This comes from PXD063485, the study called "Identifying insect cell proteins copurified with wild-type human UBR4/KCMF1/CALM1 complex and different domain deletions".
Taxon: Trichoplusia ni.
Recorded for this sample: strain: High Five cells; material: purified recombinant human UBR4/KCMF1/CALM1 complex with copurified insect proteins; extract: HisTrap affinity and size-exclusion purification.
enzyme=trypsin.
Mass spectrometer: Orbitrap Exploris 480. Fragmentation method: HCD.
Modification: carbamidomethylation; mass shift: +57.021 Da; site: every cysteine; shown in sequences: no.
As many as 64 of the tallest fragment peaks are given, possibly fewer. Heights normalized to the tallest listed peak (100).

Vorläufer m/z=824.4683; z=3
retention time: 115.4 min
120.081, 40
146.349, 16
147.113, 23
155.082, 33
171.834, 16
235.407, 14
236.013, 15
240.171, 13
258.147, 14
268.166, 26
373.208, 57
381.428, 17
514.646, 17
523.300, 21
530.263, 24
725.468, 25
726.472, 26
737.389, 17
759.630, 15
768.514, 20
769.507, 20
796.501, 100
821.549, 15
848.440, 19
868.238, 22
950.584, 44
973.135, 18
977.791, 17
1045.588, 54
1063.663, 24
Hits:
#1 GIRVVTVAPGIFDTPLVSYLPEK - very likely
Chemical formula: C116H187N27O32
Cleavages seen: 7 of 22
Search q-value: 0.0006
Precursor neutral mass: 2470.383 Da
Residues whose order the peaks leave open: G1-V7, P9-G10, F12-T14, P15-L20, P21-E22
Fragment assignments: Imm-F at 120.081, y1 at 147.113, int. PG at 155.082, y2-H2O at 258.147, int. VAP at 268.166, y3 at 373.208, y9^2 at 523.300, int. PGIFD at 530.263, b7 at 725.468, a8 at 768.514, b8 at 796.501, b10 at 950.584, y9 at 1045.588, b11 at 1063.663